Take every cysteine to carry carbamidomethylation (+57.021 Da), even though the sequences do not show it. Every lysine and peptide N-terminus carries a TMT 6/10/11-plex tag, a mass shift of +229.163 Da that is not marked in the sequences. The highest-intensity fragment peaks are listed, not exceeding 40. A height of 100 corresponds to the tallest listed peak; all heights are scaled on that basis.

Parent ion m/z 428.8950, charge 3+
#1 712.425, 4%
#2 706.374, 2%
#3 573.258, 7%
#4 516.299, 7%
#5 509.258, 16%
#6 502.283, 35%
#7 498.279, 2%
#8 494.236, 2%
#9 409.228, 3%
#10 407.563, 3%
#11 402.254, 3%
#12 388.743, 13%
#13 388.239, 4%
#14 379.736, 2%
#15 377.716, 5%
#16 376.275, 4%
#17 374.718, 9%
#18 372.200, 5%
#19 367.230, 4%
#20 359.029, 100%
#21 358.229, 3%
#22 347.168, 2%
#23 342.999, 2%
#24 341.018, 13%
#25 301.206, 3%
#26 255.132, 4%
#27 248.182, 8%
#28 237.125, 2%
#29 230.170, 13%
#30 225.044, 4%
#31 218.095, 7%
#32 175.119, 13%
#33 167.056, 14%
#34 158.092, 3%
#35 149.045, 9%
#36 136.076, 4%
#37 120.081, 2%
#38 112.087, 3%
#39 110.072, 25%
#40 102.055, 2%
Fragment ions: 110.07 is imm(H), 112.09 is imm(R-NH3), 158.09 is y1-NH3, 175.12 is y1, 230.17 is cleaved tag, 372.20 is y3-CH4SO, 388.24 is b2, 407.56 is parent-CH4SO^3, 502.28 is b3, 509.26 is y4-CH4SO, 573.26 is y4, 712.43 is b5
Putative peptide: GTNPLHM(ox)NR, 0.99
Matched intensity: 36%
Bonds covered: 4 of 8
Protein match: Protein phosphatase 1, regulatory subunit 3F (Ppp1r3f, A0A8I6AHW4)
Residues: 652-660
Species: Rattus norvegicus
Order not fixed by the main ion series: G1-T2, P4-L5, H6-N8

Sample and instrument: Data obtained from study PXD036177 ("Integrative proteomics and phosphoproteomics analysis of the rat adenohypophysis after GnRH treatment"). Sample species: Rattus norvegicus. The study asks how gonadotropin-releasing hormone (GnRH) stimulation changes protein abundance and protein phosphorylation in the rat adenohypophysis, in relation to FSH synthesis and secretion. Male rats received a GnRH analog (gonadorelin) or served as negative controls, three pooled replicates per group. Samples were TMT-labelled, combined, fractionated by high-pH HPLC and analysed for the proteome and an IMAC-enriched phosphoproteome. Cleavage enzyme: trypsin. The mass spectrometer used was Q Exactive HF, with HCD as the fragmentation method.